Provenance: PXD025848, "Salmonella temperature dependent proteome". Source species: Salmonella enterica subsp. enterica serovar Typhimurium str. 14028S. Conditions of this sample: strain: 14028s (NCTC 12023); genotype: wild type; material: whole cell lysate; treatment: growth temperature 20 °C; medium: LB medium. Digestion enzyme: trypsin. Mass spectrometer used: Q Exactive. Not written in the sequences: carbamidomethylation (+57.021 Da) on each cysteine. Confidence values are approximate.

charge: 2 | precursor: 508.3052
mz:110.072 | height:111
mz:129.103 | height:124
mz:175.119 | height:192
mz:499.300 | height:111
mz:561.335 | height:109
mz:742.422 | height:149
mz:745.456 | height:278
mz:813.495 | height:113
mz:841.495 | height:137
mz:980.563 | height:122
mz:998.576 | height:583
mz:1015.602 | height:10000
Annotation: 175.119 y1, 561.335 y5, 745.456 y7, 742.422 b7, 841.495 b8, 813.495 a8, 499.300 parent-H2O^2+, 1015.602 parent
Potential peptides:
* NRAISLSVR: 90%
Modifications: none; Formula: C42H78N16O13; Precursor mass error: +2.4 ppm; Intensity explained: 92%; Order not fixed by the main ion series: N1-R2, A3-I4, S5-S7